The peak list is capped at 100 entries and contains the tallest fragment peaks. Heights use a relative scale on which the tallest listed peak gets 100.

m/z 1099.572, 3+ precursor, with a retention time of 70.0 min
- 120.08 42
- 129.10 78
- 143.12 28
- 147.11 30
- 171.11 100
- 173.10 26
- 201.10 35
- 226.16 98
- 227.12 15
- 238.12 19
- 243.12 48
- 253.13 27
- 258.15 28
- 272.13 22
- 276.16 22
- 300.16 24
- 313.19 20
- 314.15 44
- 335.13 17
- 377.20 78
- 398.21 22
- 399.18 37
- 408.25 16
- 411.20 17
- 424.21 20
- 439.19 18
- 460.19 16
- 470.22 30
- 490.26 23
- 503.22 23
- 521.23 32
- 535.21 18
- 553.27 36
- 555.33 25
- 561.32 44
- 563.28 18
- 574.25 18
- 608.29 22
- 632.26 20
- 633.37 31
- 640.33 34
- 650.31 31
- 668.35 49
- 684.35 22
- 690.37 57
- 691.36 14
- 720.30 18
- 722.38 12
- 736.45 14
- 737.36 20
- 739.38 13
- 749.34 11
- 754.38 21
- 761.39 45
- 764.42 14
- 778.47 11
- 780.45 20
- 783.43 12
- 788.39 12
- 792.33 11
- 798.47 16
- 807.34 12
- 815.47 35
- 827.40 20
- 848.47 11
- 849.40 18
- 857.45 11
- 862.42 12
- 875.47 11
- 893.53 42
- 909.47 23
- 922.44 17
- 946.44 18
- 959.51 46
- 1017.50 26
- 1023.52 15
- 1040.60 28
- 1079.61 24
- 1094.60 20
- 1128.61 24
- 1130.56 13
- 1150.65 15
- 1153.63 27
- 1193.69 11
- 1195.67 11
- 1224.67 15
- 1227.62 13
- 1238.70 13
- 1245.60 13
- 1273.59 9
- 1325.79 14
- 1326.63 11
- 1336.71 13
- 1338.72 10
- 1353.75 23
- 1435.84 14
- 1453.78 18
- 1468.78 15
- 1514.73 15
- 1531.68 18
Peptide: VAEPKPSKLELFNQALSEANNGPTAEAITEK
Match confidence: 0.90
Molecular formula: C144H234N38O50
Explained intensity: 30%
Cleavages seen: 11 of 30
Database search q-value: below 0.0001
Protein match: Small ribosomal subunit protein bS16 (rpsP, Q8NNX3)
Taxon: Corynebacterium glutamicum
Fragment ions: 147.11 y1+ | 377.20 y3+ | 561.32 y5+ | 690.37 y6+ | 761.39 y7+ | 959.51 y9+ | 1130.56 y11+ | 922.44 y18++ | 171.11 b2+ | 300.16 b3+ | 1079.61 b10+ | 1453.78 b13+ | 129.10 y1-H2O+ | 258.15 y2-H2O+ | 143.12 a2+ | 313.19 KPS internal | 470.22 PTAEA internal | 120.08 F immonium

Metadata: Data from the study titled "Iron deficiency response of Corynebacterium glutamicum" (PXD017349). Species: Corynebacterium glutamicum ATCC 13032. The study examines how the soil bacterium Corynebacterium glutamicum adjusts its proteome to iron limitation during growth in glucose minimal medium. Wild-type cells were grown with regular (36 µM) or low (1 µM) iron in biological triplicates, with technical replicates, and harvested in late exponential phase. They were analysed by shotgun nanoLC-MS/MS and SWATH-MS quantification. Cells disrupted by bead beating; soluble proteins digested in solution with trypsin; ultrafiltered through a 10 kDa filter; nanoLC-MS/MS shotgun (DDA) and SWATH-MS on a TripleTOF 6600. The proteins had been digested by trypsin. The mass spectrometer was TripleTOF 6600.